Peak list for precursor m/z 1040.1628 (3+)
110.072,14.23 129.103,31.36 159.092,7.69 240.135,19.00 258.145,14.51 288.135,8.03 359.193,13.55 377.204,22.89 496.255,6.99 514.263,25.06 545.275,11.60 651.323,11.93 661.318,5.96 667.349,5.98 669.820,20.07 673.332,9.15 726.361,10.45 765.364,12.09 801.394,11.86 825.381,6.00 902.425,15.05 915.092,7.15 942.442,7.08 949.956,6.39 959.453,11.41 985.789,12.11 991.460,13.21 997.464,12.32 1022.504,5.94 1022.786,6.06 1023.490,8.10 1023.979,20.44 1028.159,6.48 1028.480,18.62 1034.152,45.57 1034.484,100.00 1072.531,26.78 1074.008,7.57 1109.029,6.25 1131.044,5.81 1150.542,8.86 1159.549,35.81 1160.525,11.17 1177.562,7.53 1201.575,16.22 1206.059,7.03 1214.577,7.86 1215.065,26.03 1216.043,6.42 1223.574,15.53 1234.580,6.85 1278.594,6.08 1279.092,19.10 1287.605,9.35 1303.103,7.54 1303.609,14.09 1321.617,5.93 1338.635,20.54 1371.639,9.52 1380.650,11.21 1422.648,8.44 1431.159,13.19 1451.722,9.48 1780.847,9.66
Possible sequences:
1) KETWQQGNTFTC(+57.02)SVLHEGLHNHHTEK (confidence 99%)
Modifications: carbamidomethylation on C12
Chemical formula: C134H200N42O43S
Intensity explained: 88%
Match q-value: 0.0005
Neutral mass: 3117.467 Da
Fragment matches: 110.072 imm H, 129.103 y1-H2O, 159.092 imm W, 240.135 b2-H2O, 258.145 b2, 288.135 internal TW, 359.193 b3, 377.204 y3, 496.255 y4-H2O, 514.263 y4, 545.275 b4, 651.323 y5, 661.318 b11²⁺, 669.820 y11²⁺, 673.332 b5, 726.361 y12²⁺, 765.364 y6, 801.394 b6, 825.381 b14-H2O²⁺, 902.425 y7, 949.956 y16²⁺, 959.453 b16²⁺, 997.464 y25³⁺, 1023.490 y17²⁺, 1023.979 b17²⁺, 1034.152 precursor-H2O³⁺, 1034.484 precursor-NH3³⁺, 1072.531 y9, 1074.008 y18²⁺, 1109.029 b19²⁺, 1131.044 y19²⁺, 1150.542 y20-H2O²⁺, 1159.549 y20²⁺, 1177.562 b20²⁺, 1201.575 y10, 1214.577 y21-H2O²⁺, 1215.065 y21-NH3²⁺, 1223.574 y21²⁺, 1234.580 b21²⁺, 1278.594 y22-H2O²⁺, 1279.092 y22-NH3²⁺, 1287.605 y22²⁺, 1303.103 b22²⁺, 1303.609 b11-H2O, 1321.617 b11, 1338.635 y11, 1371.639 b23²⁺, 1380.650 y23²⁺, 1422.648 y24-NH3²⁺, 1431.159 y24²⁺, 1451.722 y12, 1780.847 b15

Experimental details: The sample analysed here came from Homo sapiens. Peptides were generated by digestion with trypsin. Setup: Q Exactive, HCD.